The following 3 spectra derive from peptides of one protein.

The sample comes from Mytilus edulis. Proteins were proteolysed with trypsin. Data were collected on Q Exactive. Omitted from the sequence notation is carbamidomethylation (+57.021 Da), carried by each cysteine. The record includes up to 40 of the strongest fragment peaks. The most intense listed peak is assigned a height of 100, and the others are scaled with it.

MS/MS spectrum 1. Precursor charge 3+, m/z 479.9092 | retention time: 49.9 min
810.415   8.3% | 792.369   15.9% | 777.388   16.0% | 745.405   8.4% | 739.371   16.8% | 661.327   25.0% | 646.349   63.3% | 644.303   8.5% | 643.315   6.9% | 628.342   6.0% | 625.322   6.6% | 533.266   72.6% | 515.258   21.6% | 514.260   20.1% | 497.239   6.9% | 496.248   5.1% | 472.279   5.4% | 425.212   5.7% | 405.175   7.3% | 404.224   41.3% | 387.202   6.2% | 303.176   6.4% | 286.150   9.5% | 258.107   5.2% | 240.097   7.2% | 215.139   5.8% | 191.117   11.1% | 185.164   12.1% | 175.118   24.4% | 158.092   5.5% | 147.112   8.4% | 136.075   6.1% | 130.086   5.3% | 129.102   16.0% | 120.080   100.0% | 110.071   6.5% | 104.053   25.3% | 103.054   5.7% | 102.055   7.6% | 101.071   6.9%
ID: KQQEFMLETQR
Reliability: firm
Fragment ions: 101.071 imm Q | 102.055 imm E | 104.053 imm M | 120.080 b2-H2O^2 | 158.092 y1-NH3 | 175.118 y1 | 240.097 QE-H2O internal | 258.107 QE internal | 286.150 y2-NH3 | 303.176 y2 | 404.224 y3 | 405.175 QEF internal | 496.248 b4-H2O | 514.260 b4 | 515.258 y4-H2O | 533.266 y4 | 628.342 y5-H2O | 643.315 b5-H2O | 644.303 b5-NH3 | 646.349 y5 | 661.327 b5 | 777.388 y6 | 792.369 b6

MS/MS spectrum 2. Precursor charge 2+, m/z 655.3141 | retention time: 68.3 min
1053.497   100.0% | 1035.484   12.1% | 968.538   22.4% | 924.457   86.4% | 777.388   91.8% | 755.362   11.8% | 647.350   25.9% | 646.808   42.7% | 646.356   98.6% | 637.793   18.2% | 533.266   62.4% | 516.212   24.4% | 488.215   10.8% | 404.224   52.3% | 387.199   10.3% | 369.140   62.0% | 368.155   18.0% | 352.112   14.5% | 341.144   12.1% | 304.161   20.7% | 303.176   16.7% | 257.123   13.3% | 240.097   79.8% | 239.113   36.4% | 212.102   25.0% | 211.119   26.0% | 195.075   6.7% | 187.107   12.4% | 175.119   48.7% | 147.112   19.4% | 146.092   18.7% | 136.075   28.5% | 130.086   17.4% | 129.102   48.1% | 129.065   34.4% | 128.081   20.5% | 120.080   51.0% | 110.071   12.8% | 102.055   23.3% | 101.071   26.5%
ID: QQEFMLETQR
Reliability: firm
Fragment ions: 101.071 a1 | 102.055 imm E | 120.080 imm F | 175.119 y1 | 239.113 b2-H2O | 240.097 b2-NH3 | 257.123 b2 | 303.176 y2 | 368.155 b3-H2O | 369.140 b3-NH3 | 387.199 y3-NH3 | 404.224 y3 | 516.212 b4-NH3 | 533.266 y4 | 646.356 y5 | 777.388 y6 | 924.457 y7 | 1035.484 y8-H2O | 1053.497 y8

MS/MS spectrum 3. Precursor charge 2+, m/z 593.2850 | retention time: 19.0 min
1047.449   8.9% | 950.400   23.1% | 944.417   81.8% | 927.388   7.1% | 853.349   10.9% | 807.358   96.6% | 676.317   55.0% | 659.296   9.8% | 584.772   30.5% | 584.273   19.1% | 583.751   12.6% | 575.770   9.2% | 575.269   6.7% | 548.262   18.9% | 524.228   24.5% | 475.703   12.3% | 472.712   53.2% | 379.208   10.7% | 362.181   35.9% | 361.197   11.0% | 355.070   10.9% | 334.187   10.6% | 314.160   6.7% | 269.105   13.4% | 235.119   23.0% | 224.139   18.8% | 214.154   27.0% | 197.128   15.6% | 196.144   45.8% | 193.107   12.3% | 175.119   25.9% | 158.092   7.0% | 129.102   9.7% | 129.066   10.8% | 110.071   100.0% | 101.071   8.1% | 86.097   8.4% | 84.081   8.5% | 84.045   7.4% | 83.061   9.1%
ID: QIHMQNQMR
Reliability: firm
Fragment ions: 84.045 imm Q-NH3 | 86.097 imm L/I | 101.071 a1 | 110.071 imm H | 158.092 y1-NH3 | 175.119 y1 | 214.154 a2 | 224.139 b2-H2O | 269.105 HM internal | 361.197 b3-H2O | 362.181 b3-NH3 | 379.208 b3 | 472.712 y7^2 | 548.262 y4 | 584.273 parent-H2O^2 | 584.772 parent-NH3^2 | 659.296 y5-NH3 | 676.317 y5 | 807.358 y6 | 927.388 y7-NH3 | 944.417 y7

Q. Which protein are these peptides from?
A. Plasminogen receptor (KT) (MEDL_8679, A0A8S3QFW2).

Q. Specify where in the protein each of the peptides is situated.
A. KQQEFMLETQR (15-25), QQEFMLETQR (16-25), QIHMQNQMR (31-39).

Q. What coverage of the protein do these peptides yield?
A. covered=20; length=153 residues; coverage=13%